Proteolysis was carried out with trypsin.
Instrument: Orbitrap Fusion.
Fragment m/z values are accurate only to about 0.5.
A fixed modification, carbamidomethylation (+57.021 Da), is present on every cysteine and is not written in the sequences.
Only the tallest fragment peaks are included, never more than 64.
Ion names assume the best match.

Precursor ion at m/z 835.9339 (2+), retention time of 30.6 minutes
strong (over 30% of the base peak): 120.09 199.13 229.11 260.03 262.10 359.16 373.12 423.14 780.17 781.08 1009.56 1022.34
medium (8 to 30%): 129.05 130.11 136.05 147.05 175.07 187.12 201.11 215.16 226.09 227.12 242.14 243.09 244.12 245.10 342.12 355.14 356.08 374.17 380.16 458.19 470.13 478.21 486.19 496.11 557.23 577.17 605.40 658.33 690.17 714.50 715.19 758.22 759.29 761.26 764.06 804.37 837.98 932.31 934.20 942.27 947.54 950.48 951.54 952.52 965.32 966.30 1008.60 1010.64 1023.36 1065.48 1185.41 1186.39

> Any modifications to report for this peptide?
None to report.

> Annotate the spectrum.
147.05 -> y1 +K, 423.14 -> y3 +FE, 780.17 -> y6 +PFI, 965.32 -> y8 +GQ, 1022.34 -> y9 +G, 1185.41 -> y10 +Y, 260.03 -> b2 +MQ, 373.12 -> b3 +L, 486.19 -> b4 +I, 129.05 -> y1-H2O, 355.14 -> b3-H2O, 356.08 -> b3-NH3, 458.19 -> a4, 120.09 -> immonium F, 136.05 -> immonium Y, 374.17 -> b3 iso1

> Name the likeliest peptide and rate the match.
MQLIYGGQPFIFEK [99%]

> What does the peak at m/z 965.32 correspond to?
The signal at m/z 965.32 is annotated y8: the last 8 residues (GQPFIFEK), charge 1+.

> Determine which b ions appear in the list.
b2, b3 and b4.